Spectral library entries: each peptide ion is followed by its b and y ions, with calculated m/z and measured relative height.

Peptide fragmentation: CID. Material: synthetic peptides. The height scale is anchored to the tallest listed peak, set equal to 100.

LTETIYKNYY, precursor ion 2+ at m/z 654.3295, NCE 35
215.139 <5> = b2
344.182 <3> = b3
345.145 <18> = y2
445.229 <11> = b4
459.187 <4> = y3
482.261 <3> = b8 2+
547.264 <5> = y8 2+
558.313 <26> = b5
563.793 <35> = b9 2+
587.282 <20> = y4
597.787 <2> = y9 2+
721.377 <8> = b6
750.346 <100> = y5
849.472 <8> = b7
863.430 <15> = y6
963.515 <31> = b8
964.477 <23> = y7
1093.520 <19> = y8
1126.578 <56> = b9
1194.568 <2> = y9

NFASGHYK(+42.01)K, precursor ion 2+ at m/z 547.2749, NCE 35
262.119 <34> = b2
317.218 <8> = y2
333.156 <26> = b3
381.201 <4> = y6 2+
416.719 <28> = y7 2+
420.188 <5> = b4
474.222 <1> = b8 2+
477.209 <1> = b5
480.282 <15> = y3
490.253 <33> = y8 2+
614.268 <8> = b6
617.341 <9> = y4
674.362 <28> = y5
761.394 <71> = y6
777.331 <7> = b7
832.431 <100> = y7
947.437 <19> = b8

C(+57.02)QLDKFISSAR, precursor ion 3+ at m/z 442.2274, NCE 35
175.119 <3> = y1
210.614 <3> = y4 2+
246.156 <4> = y2
267.156 <4> = y5 2+
289.096 <10> = b2
333.188 <11> = y3
340.690 <8> = y6 2+
396.689 <9> = b6 2+
402.181 <6> = b3
404.737 <6> = y7 2+
420.220 <100> = y4
453.231 <6> = b7 2+
462.251 <8> = y8 2+
496.747 <4> = b8 2+
517.208 <5> = b4
518.793 <28> = y9 2+
533.304 <22> = y5
540.263 <3> = b9 2+
575.782 <1> = b10 2+
582.822 <3> = y10 2+
645.302 <7> = b5
680.373 <6> = y6
792.371 <15> = b6
905.455 <1> = b7

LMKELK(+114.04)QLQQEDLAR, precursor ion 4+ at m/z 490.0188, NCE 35
175.119 <6> = y1
180.124 <2> = y3 2+
187.117 <2> = b3 2+
237.637 <2> = y4 2+
245.132 <11> = b2
246.156 <27> = y2
286.502 <1> = b6 3+
302.158 <3> = y5 2+
308.180 <2> = b5 2+
329.188 <2> = b7 3+
359.240 <34> = y3
366.188 <22> = y6 2+
366.883 <11> = b8 3+
373.227 <28> = b3
409.569 <59> = b9 3+
429.249 <12> = b6 2+
430.217 <12> = y7 2+
448.241 <3> = y10 3+
452.255 <59> = b10 3+
474.267 <100> = y4
493.279 <4> = b7 2+
495.269 <5> = b11 3+
502.269 <4> = b4
528.950 <6> = y12 3+
533.612 <49> = b12 3+
549.821 <24> = b8 2+
550.788 <17> = y9 2+
571.648 <64> = y13 3+
594.985 <6> = b14 3+
603.310 <54> = y5
613.850 <52> = b9 2+
615.353 <64> = b5
671.857 <4> = y10 2+
677.879 <41> = b10 2+
728.399 <2> = y11 2+
731.368 <31> = y6
742.401 <8> = b11 2+
792.921 <2> = y12 2+
799.914 <11> = b12 2+
856.456 <1> = b13 2+
857.491 <2> = b6
985.550 <2> = b7

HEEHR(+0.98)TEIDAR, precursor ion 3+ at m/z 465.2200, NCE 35
175.119 <4> = y1
246.156 <100> = y2
267.109 <15> = b2
345.651 <19> = b5 2+
352.682 <9> = y6 2+
361.183 <10> = y3
396.151 <16> = b3
431.225 <9> = y7 2+
474.267 <16> = y4
499.754 <2> = y8 2+
517.239 <7> = b8 2+
533.210 <17> = b4
564.276 <4> = y9 2+
574.752 <78> = b9 2+
603.310 <20> = y5
628.797 <7> = y10 2+
690.295 <2> = b5
704.357 <53> = y6
861.442 <1> = y7

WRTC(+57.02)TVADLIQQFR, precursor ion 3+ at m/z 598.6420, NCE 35
175.119 <6> = y1
289.656 <7> = y4 2+
322.187 <32> = y2
343.188 <4> = b2
346.198 <11> = y5 2+
353.160 <2> = b5 2+
402.695 <18> = b6 2+
438.213 <12> = b7 2+
444.235 <3> = b3
450.246 <37> = y3
460.253 <6> = y7 2+
495.727 <26> = b8 2+
545.306 <5> = y9 2+
552.269 <66> = b9 2+
578.305 <100> = y4
608.811 <16> = b10 2+
672.840 <28> = b11 2+
675.845 <3> = y11 2+
691.389 <48> = y5
705.314 <10> = b5
726.369 <3> = y12 2+
736.869 <61> = b12 2+
804.382 <17> = b6
810.404 <42> = b13 2+
875.419 <6> = b7
919.500 <9> = y7
990.446 <15> = b8
1103.530 <13> = b9
1216.614 <4> = b10

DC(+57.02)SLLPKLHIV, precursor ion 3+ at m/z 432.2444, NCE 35
231.170 <6> = y2
276.065 <21> = b2
353.734 <20> = y6 2+
363.097 <2> = b3
368.229 <1> = y3
410.276 <25> = y7 2+
466.818 <18> = y8 2+
476.181 <5> = b4
481.313 <1> = y4
510.334 <100> = y9 2+
532.781 <23> = b9 2+
589.265 <23> = b5
590.350 <14> = y10 2+
609.408 <3> = y5
706.461 <15> = y6
819.545 <2> = y7

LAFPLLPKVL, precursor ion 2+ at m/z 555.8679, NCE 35
185.128 <7> = b2
231.170 <2> = y2
332.197 <23> = b3
359.265 <2> = y3
390.273 <29> = y7 2+
429.250 <2> = b4
456.318 <37> = y4
463.807 <100> = y8 2+
490.321 <18> = b9 2+
499.326 <1> = y9 2+
542.334 <7> = b5
569.402 <8> = y5
655.418 <32> = b6
682.486 <3> = y6
752.471 <2> = b7
779.539 <89> = y7
880.565 <3> = b8
926.607 <11> = y8
979.634 <7> = b9
997.644 <1> = y9

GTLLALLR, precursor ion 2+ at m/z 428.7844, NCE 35
159.076 <6> = b2
175.119 <10> = y1
272.160 <12> = b3
288.203 <28> = y2
349.750 <37> = y6 2+
385.245 <51> = b4
400.274 <3> = y7 2+
401.287 <51> = y3
456.282 <35> = b5
472.324 <100> = y4
569.366 <21> = b6
585.408 <52> = y5
682.450 <15> = b7
698.492 <21> = y6